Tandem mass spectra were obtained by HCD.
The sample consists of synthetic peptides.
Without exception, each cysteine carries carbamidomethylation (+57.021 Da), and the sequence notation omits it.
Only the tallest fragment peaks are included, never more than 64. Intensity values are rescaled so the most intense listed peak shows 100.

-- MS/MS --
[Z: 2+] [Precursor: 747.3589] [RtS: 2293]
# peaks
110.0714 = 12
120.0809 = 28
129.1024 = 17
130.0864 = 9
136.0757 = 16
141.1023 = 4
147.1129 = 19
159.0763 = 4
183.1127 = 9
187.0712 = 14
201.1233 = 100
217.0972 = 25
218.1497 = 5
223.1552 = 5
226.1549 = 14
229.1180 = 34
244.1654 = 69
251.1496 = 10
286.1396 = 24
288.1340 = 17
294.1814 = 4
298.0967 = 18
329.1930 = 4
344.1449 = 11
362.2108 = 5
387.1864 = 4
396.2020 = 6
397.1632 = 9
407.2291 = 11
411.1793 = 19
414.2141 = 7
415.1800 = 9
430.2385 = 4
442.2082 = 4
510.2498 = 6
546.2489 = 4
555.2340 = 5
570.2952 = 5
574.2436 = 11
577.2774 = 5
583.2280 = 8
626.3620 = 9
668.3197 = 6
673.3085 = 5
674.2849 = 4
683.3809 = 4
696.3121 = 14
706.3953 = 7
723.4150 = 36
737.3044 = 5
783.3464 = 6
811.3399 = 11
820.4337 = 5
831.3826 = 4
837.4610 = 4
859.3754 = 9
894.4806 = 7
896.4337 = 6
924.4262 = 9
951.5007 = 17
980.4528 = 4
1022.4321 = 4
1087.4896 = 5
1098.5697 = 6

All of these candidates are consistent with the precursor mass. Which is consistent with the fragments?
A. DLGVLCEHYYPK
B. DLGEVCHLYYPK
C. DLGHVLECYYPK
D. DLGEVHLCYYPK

Answer: B

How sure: secure, 99%
Fragment annotation: 110.0714 is Imm-H, 129.1024 is y1-H2O, 130.0864 is y1-NH3, 136.0757 is Imm-Y, 147.1129 is y1, 159.0763 is GE-CO internal, 187.0712 is GE internal, 201.1233 is a2, 223.1552 is HL-CO internal, 226.1549 is y2-H2O, 229.1180 is b2, 244.1654 is y2, 251.1496 is HL internal, 286.1396 is b3, 298.0967 is CH internal, 387.1864 is a4, 397.1632 is b7-H2O²⁺, 407.2291 is y3, 411.1793 is CHL internal, 414.2141 is HLY internal, 415.1800 is b4, 510.2498 is VCHL internal, 570.2952 is y4, 574.2436 is CHLY internal, 577.2774 is HLYY internal, 674.2849 is b6, 683.3809 is y5, 783.3464 is a7, 811.3399 is b7, 820.4337 is y6, 896.4337 is a8, 924.4262 is b8, 1087.4896 is b9